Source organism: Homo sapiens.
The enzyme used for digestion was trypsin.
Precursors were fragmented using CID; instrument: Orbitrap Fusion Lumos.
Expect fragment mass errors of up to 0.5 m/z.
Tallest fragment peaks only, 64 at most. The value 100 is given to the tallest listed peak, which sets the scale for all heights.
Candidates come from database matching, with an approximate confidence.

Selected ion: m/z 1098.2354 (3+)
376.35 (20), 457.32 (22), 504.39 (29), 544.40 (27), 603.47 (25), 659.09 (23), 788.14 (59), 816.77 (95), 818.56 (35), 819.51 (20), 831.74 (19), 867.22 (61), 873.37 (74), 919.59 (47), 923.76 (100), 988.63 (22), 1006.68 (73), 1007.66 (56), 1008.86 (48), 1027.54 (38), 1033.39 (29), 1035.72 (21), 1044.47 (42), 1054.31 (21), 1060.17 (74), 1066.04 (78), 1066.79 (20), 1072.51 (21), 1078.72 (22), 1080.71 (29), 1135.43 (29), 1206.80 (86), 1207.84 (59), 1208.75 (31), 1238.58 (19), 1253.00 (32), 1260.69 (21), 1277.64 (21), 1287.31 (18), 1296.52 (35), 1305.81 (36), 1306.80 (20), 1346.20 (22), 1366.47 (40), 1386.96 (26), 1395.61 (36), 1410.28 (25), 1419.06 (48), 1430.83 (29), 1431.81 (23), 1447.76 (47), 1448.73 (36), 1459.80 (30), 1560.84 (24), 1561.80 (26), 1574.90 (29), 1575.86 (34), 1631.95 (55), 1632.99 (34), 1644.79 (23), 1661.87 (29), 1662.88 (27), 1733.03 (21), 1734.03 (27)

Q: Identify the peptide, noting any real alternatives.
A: QQHEQLNEAAQGILTGPGDVSLSTSQVQK(+229.16)
Estimated confidence: confident, 99%

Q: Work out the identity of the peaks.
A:
y16^2: 923.76
y14^2: 816.77
y9: 1206.80
y7: 1006.68
y15^2: 867.22
y13^2: 788.14
y9 iso1: 1207.84
y7 iso1: 1007.66
y14: 1631.95
b13: 1447.76
y6: 919.59
b20^2: 1044.47
y10: 1305.81
b13 iso1: 1448.73
b27^2: 1395.61
y5: 818.56
y13 iso1: 1575.86
y14 iso1: 1632.99
y2: 504.39
y13: 1574.90
b15: 1661.87
b15 iso1: 1662.88
y15 iso1: 1734.03
b14 iso1: 1561.80
y3: 603.47
b14: 1560.84
y7-H2O: 988.63
b21-H2O^2 or b9: 1078.72
b11: 1277.64
b11-NH3: 1260.69
y15: 1733.03
y19^2: 1072.51
y10 iso1: 1306.80
y1: 376.35
y5 iso1: 819.51
b24^2: 1238.58
b15^2: 831.74